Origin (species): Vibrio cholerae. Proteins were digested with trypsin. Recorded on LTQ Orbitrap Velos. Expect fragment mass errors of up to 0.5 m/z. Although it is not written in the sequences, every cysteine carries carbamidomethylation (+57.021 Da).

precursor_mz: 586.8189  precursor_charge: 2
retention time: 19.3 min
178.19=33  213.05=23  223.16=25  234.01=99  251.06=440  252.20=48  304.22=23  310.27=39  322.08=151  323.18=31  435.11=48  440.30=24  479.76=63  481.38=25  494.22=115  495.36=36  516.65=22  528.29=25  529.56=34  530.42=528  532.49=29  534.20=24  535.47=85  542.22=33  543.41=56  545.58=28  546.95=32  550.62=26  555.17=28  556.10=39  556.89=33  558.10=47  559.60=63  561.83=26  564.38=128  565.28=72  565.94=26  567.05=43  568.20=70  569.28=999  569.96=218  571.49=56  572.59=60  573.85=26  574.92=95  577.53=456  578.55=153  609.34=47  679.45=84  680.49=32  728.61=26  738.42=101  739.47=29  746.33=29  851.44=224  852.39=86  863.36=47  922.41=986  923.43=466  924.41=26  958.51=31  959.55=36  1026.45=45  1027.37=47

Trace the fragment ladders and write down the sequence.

Neutral mass 1171.623 Da (precursor m/z 586.8189, 2+).

Take water plus a proton (19.018) as the start and read the y series from the C-terminus:
y2 310.27: +291.25 = a gap that fits C(+57.02) + M, or K/Q + Y (order open)
y4 494.22: +183.95 = a gap that fits A + L/I, or P + S (order open)
y5 609.34: +115.12 = D
y6 738.42: +129.08 = E
y7 851.44: +113.02 = L/I
y8 922.41: +70.97 = A
The whole peptide (MH+) lies 250.22 above the last y ion, matching a gap that fits H + L/I, or S + Y (order open)

b fragments, read from the N-terminus, starting with one proton (1.007):
b2 251.06: +250.05 = a gap that fits H + L/I, or S + Y (order open)
b3 322.08: +71.02 = A
b4 435.11: +113.03 = L/I
b5 564.38: +129.27 = E
b6 679.45: +115.07 = D
b8 863.36: +183.91 = a gap that fits A + L/I, or P + S (order open)
b9 1026.45: +163.09 = Y
MH+ - H2O - last b ion: 128.17 = K/Q

These steps get as far as {250.05}ALED{183.91}Y(K/Q), leaving the gaps open. Read L as L or I.

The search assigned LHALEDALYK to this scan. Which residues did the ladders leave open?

LH accounts for the 250.05 gap (calc. 250.143).
AL accounts for the 183.91 gap (calc. 184.121).
The peptide's calculated mass is 1171.624 Da.

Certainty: 99%
Identified fragments: 922.41 -> y8; 530.42 -> y9++; 923.43 -> y8 isotope; 577.53 -> prec-H2O++; 251.06 -> b2; 851.44 -> y7; 322.08 -> b3; 564.38 -> b5; 494.22 -> y4; 738.42 -> y6; 234.01 -> b2-NH3; 852.39 -> y7 isotope; 679.45 -> b6; 435.11 -> b4; 863.36 -> b8; 609.34 -> y5; 1026.45 -> b9; 310.27 -> y2; 495.36 -> y4 isotope; 680.49 -> b6 isotope; 739.47 -> y6 isotope; 223.16 -> a2; 304.22 -> b3-H2O